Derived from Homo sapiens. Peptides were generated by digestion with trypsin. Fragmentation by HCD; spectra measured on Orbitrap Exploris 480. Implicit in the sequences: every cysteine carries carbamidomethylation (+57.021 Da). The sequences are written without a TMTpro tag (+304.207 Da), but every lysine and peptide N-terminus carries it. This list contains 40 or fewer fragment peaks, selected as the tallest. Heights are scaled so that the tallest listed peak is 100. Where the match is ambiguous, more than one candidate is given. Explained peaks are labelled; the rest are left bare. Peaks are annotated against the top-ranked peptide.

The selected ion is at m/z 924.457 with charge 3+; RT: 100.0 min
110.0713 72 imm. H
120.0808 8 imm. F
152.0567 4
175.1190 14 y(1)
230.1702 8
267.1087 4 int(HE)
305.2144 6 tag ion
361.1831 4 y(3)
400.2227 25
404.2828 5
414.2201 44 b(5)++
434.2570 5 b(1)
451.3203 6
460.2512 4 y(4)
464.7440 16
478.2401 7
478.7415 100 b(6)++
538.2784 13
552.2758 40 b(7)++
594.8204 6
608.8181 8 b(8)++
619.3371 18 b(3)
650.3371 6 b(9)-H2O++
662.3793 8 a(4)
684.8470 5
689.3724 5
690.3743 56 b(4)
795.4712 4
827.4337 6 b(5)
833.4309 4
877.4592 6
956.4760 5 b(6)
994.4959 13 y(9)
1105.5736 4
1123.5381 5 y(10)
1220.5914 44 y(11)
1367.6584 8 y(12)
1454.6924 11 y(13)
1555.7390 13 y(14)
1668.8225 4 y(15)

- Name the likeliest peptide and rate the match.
  EANAHEFITSFPEGYNTVVGER (prob. 99%)

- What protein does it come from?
  Mitochondrial potassium channel ATP-binding subunit (ABCB8, Q9NUT2), residues 587 to 608.

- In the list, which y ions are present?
  y1, y3, y4, y9, y10, y11, y12, y13, y14 and y15.

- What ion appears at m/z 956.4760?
  The annotation at m/z 956.4760 is b(6), which stands for the first 6 residues (EANAHE), charge 1+.